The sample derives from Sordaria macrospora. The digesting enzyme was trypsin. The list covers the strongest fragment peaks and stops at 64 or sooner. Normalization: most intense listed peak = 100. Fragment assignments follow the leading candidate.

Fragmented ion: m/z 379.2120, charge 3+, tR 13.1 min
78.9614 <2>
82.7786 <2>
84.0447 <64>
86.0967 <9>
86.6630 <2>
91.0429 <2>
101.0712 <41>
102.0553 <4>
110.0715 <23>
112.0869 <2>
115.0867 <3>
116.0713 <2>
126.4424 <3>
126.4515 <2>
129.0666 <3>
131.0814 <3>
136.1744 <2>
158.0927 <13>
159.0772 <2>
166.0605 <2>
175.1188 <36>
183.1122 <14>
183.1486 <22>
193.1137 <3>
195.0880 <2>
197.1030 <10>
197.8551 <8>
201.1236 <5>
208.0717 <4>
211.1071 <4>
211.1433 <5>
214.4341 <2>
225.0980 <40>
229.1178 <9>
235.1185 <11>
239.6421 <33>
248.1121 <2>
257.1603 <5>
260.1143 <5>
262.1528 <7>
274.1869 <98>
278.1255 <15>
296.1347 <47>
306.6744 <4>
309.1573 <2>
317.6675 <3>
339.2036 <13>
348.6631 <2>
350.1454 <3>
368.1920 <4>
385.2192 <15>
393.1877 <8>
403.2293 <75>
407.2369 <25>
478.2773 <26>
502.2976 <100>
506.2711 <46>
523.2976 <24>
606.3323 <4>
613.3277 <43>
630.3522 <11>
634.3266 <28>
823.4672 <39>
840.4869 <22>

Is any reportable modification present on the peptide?
Negative.

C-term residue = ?
R, that is, arginine.

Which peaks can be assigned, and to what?
175.12 y1 +R | 274.19 y2 +V | 403.23 y3 +E | 502.30 y4 +V | 630.35 y5 +Q | 840.49 y7 +PI | 159.08 b2 +AS | 296.13 b3 +H | 393.19 b4 +P | 506.27 b5 +I | 634.33 b6 +Q | 317.67 b6++ | 158.09 y1-NH3 | 257.16 y2-NH3 | 385.22 y3-H2O | 193.11 y3-H2O++ | 613.33 y5-NH3 | 306.67 y5-H2O++ | 823.47 y7-NH3 | 278.13 b3-H2O | 309.16 b6-NH3++ | 131.08 a2 | 478.28 a5 | 606.33 a6 | 183.15 PI-CO internal | 197.10 SH-CO internal | 201.12 VE-CO internal | 211.11 VE-H2O internal | 211.14 PI internal | 225.10 SH internal | 229.12 VE internal | 235.12 HP internal | 339.20 PIQ internal | 84.04 imm(E-H2O) | 86.10 imm(L/I) | 101.07 imm(Q) | 102.06 imm(E) | 110.07 imm(H) | 112.09 imm(R-NH3)

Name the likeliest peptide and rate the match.
ASHPIQVEVR
Estimated probability: 99%

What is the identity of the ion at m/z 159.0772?
m/z 159.0772, ion b2, the first 2 residues (AS), charge 1+.

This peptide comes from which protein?
Leukotriene A-4 hydrolase homolog (SMACR_09169, A0A8S9A0X3), residues 519 to 528.

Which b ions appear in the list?
b2, b3, b4, b5 and b6.

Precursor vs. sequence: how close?
The theoretical value, m/z 379.2121, yields a relative error of -0.3 ppm.